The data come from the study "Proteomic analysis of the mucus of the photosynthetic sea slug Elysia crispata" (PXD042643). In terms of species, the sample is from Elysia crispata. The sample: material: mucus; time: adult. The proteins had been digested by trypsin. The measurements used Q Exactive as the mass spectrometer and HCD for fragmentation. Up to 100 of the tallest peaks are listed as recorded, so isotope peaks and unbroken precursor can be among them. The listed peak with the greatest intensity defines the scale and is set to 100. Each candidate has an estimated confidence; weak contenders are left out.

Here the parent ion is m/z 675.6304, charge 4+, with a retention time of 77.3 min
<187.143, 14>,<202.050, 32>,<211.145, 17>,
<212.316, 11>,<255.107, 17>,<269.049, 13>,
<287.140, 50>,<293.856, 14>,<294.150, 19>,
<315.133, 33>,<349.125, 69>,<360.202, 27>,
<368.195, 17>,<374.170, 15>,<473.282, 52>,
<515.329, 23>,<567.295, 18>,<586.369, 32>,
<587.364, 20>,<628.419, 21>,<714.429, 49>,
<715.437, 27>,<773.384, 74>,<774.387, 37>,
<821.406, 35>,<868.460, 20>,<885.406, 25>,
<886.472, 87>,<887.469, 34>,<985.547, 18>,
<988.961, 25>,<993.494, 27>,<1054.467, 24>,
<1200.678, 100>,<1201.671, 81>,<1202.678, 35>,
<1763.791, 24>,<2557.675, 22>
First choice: KPDIDGFLVGGASLKPEFIQIINAR isolated at M+1
Est. probability: 90%
Other contenders: none
Modified residues: none
Chemical formula: C124H200N32O35
Theoretical neutral mass: 2697.4854 Da
Matched intensity: 55%
Protein's organism: Elysia crispata
Neutral mass: 2698.492 Da (M+1 peak)
Order not fixed by the main ion series: K1-F7, G10-K15, P16-I19, N23-R25
Assignments: y3 = 360.20, int. PEF = 374.17, y4 = 473.28, y5 = 586.37, y6 = 714.43, y6 iso1 = 715.44, b7 = 773.38, b7 iso1 = 774.39, b8-H2O = 868.46, b8 = 886.47, b8 iso1 = 887.47, b9 = 985.55, y10 = 1200.68, y10 iso1 = 1201.67, y10 iso2 = 1202.68